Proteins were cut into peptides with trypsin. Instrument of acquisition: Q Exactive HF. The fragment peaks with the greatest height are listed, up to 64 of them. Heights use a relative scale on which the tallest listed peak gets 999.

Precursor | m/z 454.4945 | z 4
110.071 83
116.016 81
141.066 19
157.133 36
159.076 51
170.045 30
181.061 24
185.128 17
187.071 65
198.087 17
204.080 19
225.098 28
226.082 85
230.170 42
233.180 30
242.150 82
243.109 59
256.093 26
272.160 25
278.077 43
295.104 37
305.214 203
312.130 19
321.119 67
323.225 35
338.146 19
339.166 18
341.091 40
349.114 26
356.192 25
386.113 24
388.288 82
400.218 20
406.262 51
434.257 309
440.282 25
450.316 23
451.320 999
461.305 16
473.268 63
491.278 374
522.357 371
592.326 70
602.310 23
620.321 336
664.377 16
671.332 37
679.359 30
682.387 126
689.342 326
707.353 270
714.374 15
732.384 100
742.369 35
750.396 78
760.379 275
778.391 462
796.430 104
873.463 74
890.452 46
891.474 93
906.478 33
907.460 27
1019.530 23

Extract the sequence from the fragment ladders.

The precursor appears at m/z 454.4945 with charge 4+; its neutral mass is 1813.949 Da.

y series, read from the C-terminus, starting from water plus a proton (19.018):
y1 451.320: +432.302 = K(+304.21)
y2 522.357: +71.037 = A
y3 682.387: +160.030 = C(+57.02)
y4 796.430: +114.043 = N
Delta mass, final y ion to intact peptide (MH+): 1018.53 = residues not identified by this step

The b series is read from the N-terminus and starts from a proton (1.007):
b1 434.257: +433.250 = E with the terminal +304.21
b2 491.278: +57.021 = G
b3 620.321: +129.043 = E
b4 707.353: +87.032 = S
b5 778.391: +71.038 = A
b6 891.474: +113.083 = L/I
b7 1019.530: +128.056 = Q

The sequence assigned to this spectrum is (tmtpro)-EGESALQNC(cam)AK(tmtpro), and its computed mass is 1813.949 Da. The steps do not tell L from I, so the letters chosen there are not shown by the ladders.

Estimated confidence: 99%
Fragment annotation: 451.32 y1 | 778.39 b5 | 491.28 b2 | 522.36 y2 | 620.32 b3 | 689.34 b4-H2O | 434.26 b1 | 760.38 b5-H2O | 707.35 b4 | 305.21 intact tag | 682.39 y3 | 796.43 y4 | 891.47 b6 | 242.15 internal LQ | 750.40 a5 | 873.46 b6-H2O | 592.33 a3 | 187.07 internal GE | 473.27 b2-H2O | 243.11 internal QN | 406.26 a1 | 159.08 internal SA | 157.13 internal AL-CO | 679.36 a4 | 907.46 y5-NH3 | 356.19 internal LQN | 272.16 internal SAL | 1019.53 b7 | 602.31 b3-H2O | 400.22 internal SALQ | 141.07 internal SA-H2O | 185.13 internal AL | 664.38 y3-H2O